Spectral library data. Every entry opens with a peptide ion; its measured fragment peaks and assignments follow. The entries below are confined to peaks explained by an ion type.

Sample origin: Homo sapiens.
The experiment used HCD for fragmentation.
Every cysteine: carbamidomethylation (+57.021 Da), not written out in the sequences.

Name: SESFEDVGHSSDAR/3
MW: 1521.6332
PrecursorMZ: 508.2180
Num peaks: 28
102.0554 12 imm E
110.0717 16 imm H
120.0811 28 imm F
175.1191 15 y1
187.1078 60 internal-DV-CO
189.0871 100 a2
207.1129 63 internal-SF-CO
215.1028 9 internal-DV
217.0821 55 b2
235.1079 26 internal-SF
245.0771 8 internal-ED
246.1562 89 y2
336.6565 11 y6^2
365.1682 11 y7^2
392.1456 11 internal-FED
414.7017 12 y8^2
472.2151 12 y9^2
479.1781 13 internal-SFED
527.7316 12 y10-H2O^2
535.2477 33 y5
536.7365 17 y10^2
610.2714 7 y11^2
653.7867 20 y12^2
672.3055 16 y6
729.3277 59 y7
828.3961 15 y8
943.4246 18 y9
1072.4666 16 y10
Reliability: near certain

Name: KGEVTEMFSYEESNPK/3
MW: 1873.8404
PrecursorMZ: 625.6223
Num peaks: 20
102.0556 12 imm E
104.0535 18 imm M
120.0812 100 imm F
129.1026 33 y1-H2O
130.0866 14 y1-NH3
136.0760 88 imm Y
147.1130 28 y1
244.1660 28 y2
293.1136 13 internal-YE
445.2414 16 y4
574.2841 24 y5
644.3263 27 b6
703.3273 43 y6
775.3669 44 b7
866.3909 25 y7
922.4347 14 b8
953.4224 30 y8
991.4578 12 b9-H2O
1009.4677 11 b9
1100.4928 8 y9
Reliability: near certain

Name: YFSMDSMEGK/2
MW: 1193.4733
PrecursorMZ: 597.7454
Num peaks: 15
102.0555 4 imm E
120.0811 45 imm F
129.1025 9 y1-H2O
136.0758 100 imm Y
147.1129 8 y1
204.1345 10 y2
283.1442 60 a2
311.1391 11 b2
315.1663 7 y3-H2O
333.1768 8 y3
551.2499 10 y5
666.2776 11 y6
797.3180 7 y7
884.3498 52 y8
1031.4187 10 y9
Reliability: near certain

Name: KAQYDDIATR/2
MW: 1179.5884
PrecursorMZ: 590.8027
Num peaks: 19
101.0702 5 imm Q
101.1064 9 a1
136.0744 5 imm Y
175.1177 6 y1
182.1264 5 b2-H2O
183.1110 4 b2-NH3
200.1383 11 b2
311.1707 5 b3-NH3
328.1963 9 b3
347.2019 9 y3
460.2860 20 y4
575.3085 13 y5
690.3392 26 y6
721.3179 9 b6
834.4041 5 b7
853.4034 47 y7
964.4409 14 y8-NH3
981.4598 55 y8
1052.4973 100 y9
Reliability: near certain

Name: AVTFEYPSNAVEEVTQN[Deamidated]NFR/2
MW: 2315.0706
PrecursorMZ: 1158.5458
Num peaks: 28
120.0810 7 imm F
171.1127 7 b2
175.1186 7 y1
221.1283 7 internal-TF-CO
249.1231 15 internal-TF
254.1493 13 b3-H2O
272.1597 10 b3
277.1177 9 internal-FE
378.1654 18 internal-TFE
401.2185 9 b4-H2O
436.2296 34 y3
548.2696 15 b5
551.2567 20 y4
679.3174 8 y5
693.3217 8 b6-H2O
711.3354 8 b6
780.3624 24 y6
879.4321 9 y7
884.9064 8 y15^2
1008.4700 13 y8
1137.5159 20 y9
1236.5820 19 y10
1307.6210 11 y11
1421.6608 7 y12
1508.6824 9 y13
1605.7484 100 y14
1768.8075 19 y15
1897.8496 6 y16
Reliability: near certain